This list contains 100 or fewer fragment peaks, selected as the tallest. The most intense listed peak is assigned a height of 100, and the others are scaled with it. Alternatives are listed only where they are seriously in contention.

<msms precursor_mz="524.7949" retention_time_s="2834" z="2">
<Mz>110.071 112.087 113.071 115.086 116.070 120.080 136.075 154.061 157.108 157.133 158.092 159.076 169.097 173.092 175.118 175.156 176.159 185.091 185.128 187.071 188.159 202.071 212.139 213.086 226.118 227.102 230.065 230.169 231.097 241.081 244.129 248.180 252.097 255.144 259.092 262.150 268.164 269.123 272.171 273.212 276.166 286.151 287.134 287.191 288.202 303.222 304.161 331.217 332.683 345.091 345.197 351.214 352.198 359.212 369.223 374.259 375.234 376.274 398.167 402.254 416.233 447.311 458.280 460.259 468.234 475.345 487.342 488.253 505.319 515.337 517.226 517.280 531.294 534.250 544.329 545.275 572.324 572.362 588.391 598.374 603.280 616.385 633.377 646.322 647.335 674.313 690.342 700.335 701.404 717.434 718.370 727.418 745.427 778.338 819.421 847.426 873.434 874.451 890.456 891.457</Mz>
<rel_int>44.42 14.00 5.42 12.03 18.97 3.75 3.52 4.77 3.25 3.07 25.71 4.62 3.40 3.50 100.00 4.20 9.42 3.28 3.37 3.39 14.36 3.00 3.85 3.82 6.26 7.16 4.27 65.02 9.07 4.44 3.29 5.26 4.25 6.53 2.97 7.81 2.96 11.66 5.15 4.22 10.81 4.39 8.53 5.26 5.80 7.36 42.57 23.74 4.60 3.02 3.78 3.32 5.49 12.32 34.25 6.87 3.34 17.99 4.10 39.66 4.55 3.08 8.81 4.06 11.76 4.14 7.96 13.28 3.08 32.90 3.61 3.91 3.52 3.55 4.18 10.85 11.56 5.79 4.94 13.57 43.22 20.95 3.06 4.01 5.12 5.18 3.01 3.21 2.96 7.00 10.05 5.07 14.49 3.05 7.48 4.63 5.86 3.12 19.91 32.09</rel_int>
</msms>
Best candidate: [TMT6plex]-TALTEER (0.99)
Calculated mass: 1047.5763 Da; Error: -1.0 ppm; Matched intensity: 44%; Organism: Homo sapiens
Fragment matches:
112.087: imm. R-NH3
157.108: y1-H2O+
158.092: y1-NH3+
175.118: y1+
230.169: whole tag
286.151: y2-H2O+
287.134: y2-NH3+
303.222: a1+
304.161: y2+
331.217: b1+
374.259: a2+
402.254: b2+
487.342: a3+
515.337: b3+
517.226: y4-NH3+
534.250: y4+
588.391: a4+
598.374: b4-H2O+
616.385: b4+
647.335: y5+
717.434: a5+
718.370: y6+
727.418: b5-H2O+
745.427: b5+

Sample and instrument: The biological source of the sample is Homo sapiens. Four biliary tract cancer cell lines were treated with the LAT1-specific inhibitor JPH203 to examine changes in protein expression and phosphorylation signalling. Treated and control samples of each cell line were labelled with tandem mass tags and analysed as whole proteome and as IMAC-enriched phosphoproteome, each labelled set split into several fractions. Sample details: strain: KKU-213; material: biliary tract cancer cells; extract: whole proteome. Digest: trypsin. These spectra were measured on Q Exactive.